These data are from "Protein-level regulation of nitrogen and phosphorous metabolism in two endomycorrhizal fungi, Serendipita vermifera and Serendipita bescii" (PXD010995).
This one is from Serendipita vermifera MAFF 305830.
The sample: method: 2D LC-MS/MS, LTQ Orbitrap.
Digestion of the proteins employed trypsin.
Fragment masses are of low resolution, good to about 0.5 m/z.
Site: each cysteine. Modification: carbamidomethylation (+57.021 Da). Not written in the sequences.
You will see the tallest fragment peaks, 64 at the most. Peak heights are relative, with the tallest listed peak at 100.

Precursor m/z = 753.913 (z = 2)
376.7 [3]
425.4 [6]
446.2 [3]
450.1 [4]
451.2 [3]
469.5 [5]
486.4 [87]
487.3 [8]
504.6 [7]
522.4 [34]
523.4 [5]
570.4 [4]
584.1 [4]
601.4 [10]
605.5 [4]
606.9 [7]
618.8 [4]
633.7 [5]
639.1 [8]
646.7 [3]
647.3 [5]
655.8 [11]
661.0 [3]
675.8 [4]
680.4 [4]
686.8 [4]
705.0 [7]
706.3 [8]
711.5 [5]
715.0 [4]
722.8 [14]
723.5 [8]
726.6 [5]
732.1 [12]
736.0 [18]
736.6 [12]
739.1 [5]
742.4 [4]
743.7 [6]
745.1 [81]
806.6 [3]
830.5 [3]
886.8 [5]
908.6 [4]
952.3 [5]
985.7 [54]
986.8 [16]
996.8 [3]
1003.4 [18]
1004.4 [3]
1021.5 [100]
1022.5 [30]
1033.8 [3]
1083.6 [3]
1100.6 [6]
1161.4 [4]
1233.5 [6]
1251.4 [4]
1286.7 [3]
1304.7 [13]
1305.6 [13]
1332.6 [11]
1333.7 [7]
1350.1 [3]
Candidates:
  VPTSDVSVVDLVVR + a sodium ion in place of a proton (+21.982 Da) (site open), probability 90%
Protein match: Glyceraldehyde-3-phosphate dehydrogenase (M408DRAFT_18364, A0A0C3AAA3)
Peak identities:
486.4	y4
601.4	y5 +D
985.7	y9
605.5	y11^2+ +SD[+21.9819]
655.8	y12^2+ +T
522.4	b5
1021.5	b10
1332.6	b13 +LVV
1003.4	b10-18
680.4	a7
1304.7	a13
745.1	precursor-18^2+
487.3	y4 M+1
523.4	b5 M+1
986.8	y9 M+1
1004.4	b10-18 M+1
1022.5	b10 M+1
1333.7	b13 M+1